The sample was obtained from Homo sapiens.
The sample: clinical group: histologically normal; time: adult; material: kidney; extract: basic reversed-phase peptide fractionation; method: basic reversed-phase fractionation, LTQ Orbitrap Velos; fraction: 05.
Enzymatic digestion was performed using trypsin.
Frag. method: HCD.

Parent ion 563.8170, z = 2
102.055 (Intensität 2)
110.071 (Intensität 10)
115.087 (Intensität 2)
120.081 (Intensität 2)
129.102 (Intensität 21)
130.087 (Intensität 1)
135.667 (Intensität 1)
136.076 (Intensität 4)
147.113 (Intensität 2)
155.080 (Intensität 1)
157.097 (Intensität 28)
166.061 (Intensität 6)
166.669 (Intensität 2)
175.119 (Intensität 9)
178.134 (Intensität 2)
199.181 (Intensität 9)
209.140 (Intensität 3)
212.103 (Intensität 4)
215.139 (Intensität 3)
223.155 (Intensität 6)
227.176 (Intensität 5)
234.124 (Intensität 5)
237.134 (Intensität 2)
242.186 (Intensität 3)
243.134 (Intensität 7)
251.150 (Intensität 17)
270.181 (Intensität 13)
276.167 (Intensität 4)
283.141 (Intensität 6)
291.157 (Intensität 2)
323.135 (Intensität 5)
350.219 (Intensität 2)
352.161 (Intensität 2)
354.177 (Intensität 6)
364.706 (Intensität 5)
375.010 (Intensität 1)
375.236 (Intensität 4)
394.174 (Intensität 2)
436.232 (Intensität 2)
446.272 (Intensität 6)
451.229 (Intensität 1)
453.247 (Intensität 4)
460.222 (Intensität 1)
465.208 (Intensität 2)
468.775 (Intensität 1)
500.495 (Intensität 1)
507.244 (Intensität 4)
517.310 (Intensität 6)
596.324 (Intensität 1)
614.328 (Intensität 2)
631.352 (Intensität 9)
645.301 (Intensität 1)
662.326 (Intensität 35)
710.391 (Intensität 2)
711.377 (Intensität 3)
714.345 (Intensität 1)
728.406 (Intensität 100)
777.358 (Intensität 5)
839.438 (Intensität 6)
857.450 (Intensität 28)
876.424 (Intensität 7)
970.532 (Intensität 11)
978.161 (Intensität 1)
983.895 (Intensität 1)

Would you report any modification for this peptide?
Yes, the peptide has carbamylation on the N-terminus.

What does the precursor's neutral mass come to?
Applying (m/z − 1.00728) × 2 yields 1125.619 Da.

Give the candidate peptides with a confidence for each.
(carb)-LIEPNAAVTR (secure)

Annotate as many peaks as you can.
102.06 (imm. E), 129.10 (a1), 157.10 (b1), 175.12 (y1), 212.10 (int(PN)), 215.14 (int(IE-CO)), 242.19 (a2), 243.13 (int(IE)), 270.18 (b2), 276.17 (y2), 283.14 (int(PNA)), 354.18 (int(PNAA)), 364.71 (y7^2), 375.24 (y3), 446.27 (y4), 453.25 (int(PNAAV)), 517.31 (y5), 614.33 (y6-NH3), 631.35 (y6), 710.39 (y7-H2O), 711.38 (y7-NH3), 728.41 (y7), 839.44 (y8-H2O), 857.45 (y8), 970.53 (y9)

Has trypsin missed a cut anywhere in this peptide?
It has none.

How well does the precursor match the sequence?
The calculated value is m/z 563.8144, and the resulting error is +4.6 ppm.

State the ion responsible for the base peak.
The peak at m/z 728.406 is assigned to y7, which represents the last 7 residues (PNAAVTR), charge 1+.